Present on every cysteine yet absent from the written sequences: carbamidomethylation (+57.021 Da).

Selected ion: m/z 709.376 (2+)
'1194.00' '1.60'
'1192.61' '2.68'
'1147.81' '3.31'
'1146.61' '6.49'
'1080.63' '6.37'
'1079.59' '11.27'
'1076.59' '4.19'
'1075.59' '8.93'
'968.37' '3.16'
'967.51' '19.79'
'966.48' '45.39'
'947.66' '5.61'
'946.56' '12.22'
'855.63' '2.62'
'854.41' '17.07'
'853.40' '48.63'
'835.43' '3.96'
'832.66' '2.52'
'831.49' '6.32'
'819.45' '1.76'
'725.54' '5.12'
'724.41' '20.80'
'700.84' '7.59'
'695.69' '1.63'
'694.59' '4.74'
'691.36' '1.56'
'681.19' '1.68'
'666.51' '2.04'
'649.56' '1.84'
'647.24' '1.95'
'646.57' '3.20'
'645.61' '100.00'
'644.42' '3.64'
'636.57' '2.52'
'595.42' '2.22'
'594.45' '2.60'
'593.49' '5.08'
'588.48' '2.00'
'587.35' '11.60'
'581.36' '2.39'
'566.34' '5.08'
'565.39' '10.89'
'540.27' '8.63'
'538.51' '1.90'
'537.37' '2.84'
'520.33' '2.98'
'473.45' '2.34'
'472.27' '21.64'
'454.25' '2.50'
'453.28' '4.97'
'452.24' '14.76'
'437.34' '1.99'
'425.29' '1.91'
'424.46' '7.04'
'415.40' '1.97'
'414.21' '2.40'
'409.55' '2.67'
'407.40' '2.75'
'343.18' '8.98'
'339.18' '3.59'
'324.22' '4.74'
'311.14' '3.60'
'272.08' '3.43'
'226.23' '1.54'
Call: GAPLLIEHDEAPR
Probability: 0.99
Close rivals: -
Explained intensity: 85% | Bonds covered: 10 of 12 | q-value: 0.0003 | Source protein: acetyl-CoA C-acetyltransferase (HNR31_001210, A0A7V9Z5R7) | Protein positions: 209-221 | Order not fixed by the main ion series: G1-A2, P12-R13
Peak labels: y2 at 272.08; y3 at 343.18; y4 at 472.27; y5 at 587.35; y6 at 724.41; y7 at 853.40; y8 at 966.48; y9 at 1079.59; y9(2+) at 540.27; y10 at 1192.61; y11(2+) at 645.61; b4 at 339.18; b5 at 452.24; b6 at 565.39; b8 at 831.49; b9 at 946.56; b10 at 1075.59; b11 at 1146.61; y7-H2O at 835.43; a4 at 311.14; a5 at 424.46; a6 at 537.37; a7 at 666.51; b5 iso1 at 453.28; y4 iso1 at 473.45; b6 iso1 at 566.34; y5 iso1 at 588.48; y6 iso1 at 725.54; b8 iso1 at 832.66; y7 iso1 at 854.41; b9 iso1 at 947.66; y8 iso1 at 967.51; b10 iso1 at 1076.59; y9 iso1 at 1080.63; b11 iso1 at 1147.81

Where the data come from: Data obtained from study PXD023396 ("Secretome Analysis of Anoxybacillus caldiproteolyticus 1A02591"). The sample derives from Thermaerobacillus caldiproteolyticus. Secreted proteases of a thermophilic deep-sea hydrothermal vent bacterium were surveyed to understand its role in organic nitrogen degradation. The strain was grown in casein medium and the culture supernatant proteome was analysed in a single run. Conditions of this sample: strain: 1A02591; material: culture supernatant (secretome); medium: casein medium (0.3% casein, 0.2% yeast extract, artificial seawater, pH 7.5); time: 12 h growth at 55°C; extract: TCA/acetone precipitated proteins, trypsin digest; genome: JAEILW000000000. Proteins were subjected to digestion with trypsin. The mass spectrometer used was LTQ Orbitrap Elite, with CID as the fragmentation method. Expect fragment mass errors of up to 0.5 m/z.